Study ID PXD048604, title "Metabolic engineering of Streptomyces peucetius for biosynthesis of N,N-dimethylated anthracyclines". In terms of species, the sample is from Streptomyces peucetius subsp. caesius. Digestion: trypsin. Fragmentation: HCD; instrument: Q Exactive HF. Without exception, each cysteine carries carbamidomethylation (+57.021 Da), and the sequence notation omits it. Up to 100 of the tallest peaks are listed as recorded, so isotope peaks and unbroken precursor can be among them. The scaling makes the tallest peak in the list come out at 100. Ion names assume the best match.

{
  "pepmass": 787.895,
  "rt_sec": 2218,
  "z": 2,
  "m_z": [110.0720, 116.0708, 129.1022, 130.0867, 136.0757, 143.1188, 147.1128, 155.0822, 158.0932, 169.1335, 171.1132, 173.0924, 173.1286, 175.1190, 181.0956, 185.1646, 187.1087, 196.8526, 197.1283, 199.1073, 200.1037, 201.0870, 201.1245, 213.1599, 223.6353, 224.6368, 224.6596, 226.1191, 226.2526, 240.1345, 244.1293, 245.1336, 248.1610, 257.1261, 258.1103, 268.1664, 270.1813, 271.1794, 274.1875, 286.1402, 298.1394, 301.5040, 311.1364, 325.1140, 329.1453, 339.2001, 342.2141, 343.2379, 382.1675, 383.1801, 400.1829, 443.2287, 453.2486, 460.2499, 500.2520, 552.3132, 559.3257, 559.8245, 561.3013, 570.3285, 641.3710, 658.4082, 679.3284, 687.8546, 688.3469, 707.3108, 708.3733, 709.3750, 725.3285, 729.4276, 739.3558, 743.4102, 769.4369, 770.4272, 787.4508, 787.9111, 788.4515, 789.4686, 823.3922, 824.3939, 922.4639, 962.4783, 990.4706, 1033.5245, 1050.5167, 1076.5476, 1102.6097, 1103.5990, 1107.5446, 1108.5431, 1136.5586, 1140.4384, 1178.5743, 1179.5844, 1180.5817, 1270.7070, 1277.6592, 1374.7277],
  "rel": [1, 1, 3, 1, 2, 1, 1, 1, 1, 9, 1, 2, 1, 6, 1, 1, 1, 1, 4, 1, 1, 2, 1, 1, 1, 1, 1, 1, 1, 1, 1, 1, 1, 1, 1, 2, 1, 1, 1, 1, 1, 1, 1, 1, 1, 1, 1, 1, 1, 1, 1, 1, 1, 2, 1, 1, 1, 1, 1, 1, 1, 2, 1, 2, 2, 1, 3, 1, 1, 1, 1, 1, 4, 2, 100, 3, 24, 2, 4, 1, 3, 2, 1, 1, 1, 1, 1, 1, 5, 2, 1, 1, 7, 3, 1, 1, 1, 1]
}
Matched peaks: y1 = 175.1190, y4 = 460.2499, y5 = 561.3013, y6 = 708.3733, y7 = 823.3922, y8 = 922.4639, y9 = 1050.5167, y10 = 1107.5446, y11 = 1178.5743, y12 = 1277.6592, y13 = 1374.7277, y13^2 = 687.8546, b2 = 201.0870, b3 = 298.1394, y1-17 = 158.0932, y4-17 = 443.2287, y13-17^2 = 679.3284, a2 = 173.0924, AGQ internal = 257.1261, PVA internal = 268.1664, PTS internal = 286.1402, GQVD internal = 400.1829, PVAGQ internal = 453.2486, PVAGQV internal = 552.3132, y6 M+1 = 709.3750, y7 M+1 = 824.3939, y10 M+1 = 1108.5431, y11 M+1 = 1179.5844, y11 M+2 = 1180.5817
Call: AEPVAGQVDFTPTSR
Conf.: high
PTMs: none
Elemental formula: C68H107N19O24
Monoisotopic mass: 1573.7736 Da
Explained intensity: 23%
Bonds covered: 11 of 14